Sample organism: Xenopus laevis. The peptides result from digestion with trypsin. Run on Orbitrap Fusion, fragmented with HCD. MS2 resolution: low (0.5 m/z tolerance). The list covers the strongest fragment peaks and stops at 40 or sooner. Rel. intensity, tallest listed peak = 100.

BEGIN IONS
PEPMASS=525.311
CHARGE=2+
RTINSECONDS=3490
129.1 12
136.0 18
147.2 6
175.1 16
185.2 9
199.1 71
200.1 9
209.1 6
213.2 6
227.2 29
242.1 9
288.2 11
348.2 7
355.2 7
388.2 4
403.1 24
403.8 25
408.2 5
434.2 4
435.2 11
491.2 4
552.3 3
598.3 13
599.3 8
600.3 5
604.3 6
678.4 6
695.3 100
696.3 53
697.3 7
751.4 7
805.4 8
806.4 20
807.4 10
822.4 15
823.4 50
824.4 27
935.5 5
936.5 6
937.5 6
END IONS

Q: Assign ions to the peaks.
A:
136.0	immonium Y
175.1	y1
199.1	a2
209.1	b2-H2O
227.2	b2
288.2	y2
348.2	y5++
355.2	b3
434.2	b4-H2O
435.2	y3
598.3	y4
678.4	y5-NH3
695.3	y5
696.3	y5 M+1
806.4	y6-NH3
807.4	y6-NH3 M+1
823.4	y6
824.4	y6 M+1
936.5	y7

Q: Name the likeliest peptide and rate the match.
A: IIQPYFLR (near certain)

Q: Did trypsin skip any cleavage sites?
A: None were missed.

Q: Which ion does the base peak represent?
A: The peak at m/z 695.3 belongs to y5, i.e. the last 5 residues (PYFLR), charge 1+.